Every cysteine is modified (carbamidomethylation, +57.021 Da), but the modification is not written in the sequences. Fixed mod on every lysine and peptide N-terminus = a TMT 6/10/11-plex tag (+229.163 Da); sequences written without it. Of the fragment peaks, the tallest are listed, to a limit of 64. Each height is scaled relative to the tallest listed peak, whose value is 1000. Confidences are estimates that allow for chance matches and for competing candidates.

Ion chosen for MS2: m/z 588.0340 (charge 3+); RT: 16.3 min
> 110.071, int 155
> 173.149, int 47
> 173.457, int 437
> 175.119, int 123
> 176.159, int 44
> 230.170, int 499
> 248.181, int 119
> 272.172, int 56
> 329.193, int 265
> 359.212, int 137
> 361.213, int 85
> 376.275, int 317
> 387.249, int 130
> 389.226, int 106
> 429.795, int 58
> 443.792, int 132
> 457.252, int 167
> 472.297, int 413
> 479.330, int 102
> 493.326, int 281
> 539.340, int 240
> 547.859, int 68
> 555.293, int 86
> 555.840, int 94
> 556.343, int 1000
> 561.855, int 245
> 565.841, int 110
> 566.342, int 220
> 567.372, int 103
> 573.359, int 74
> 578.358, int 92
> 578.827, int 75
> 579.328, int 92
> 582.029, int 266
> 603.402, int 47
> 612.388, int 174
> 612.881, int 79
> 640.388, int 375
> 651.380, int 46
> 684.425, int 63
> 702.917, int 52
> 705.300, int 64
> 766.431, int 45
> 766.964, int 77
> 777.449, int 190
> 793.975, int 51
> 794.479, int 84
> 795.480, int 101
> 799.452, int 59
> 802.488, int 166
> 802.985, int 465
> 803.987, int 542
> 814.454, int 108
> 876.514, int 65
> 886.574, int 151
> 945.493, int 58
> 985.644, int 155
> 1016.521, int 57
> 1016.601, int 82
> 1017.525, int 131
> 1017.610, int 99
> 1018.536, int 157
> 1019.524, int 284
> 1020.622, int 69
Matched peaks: y1 +K 376.275, y2 +Y 539.340, y3 +T 640.388, y4 +H 777.449, y4++ 389.226, y5 +V 876.514, b3++ +GKE 387.249, b4 +L 886.574, b4++ 443.792, b5 +V 985.644, b5++ 493.326, b6++ +H 561.855, prec-H2O+++ 582.029, immonium H 110.071, tag ion 230.170
Proposed sequence: GKELVHTYK
Confidence in the match: 99%
Elemental formula: C73[13C]12H139N16[15N]3O20
Calculated monoisotopic mass: 1761.0757 Da
Error: +2.5 ppm
Matched intensity: 31%
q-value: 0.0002
Protein: phospholipase A2 inhibitor and Ly6/PLAUR domain-containing protein (PINLYP, A6NC86)
Protein positions: 64-72

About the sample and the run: Sample species: Homo sapiens. Sample conditions: material: sperm from semen; clinical group: normal. The sample was digested using trypsin. Mass spectrometer: Orbitrap Fusion. Fragmentation method: HCD.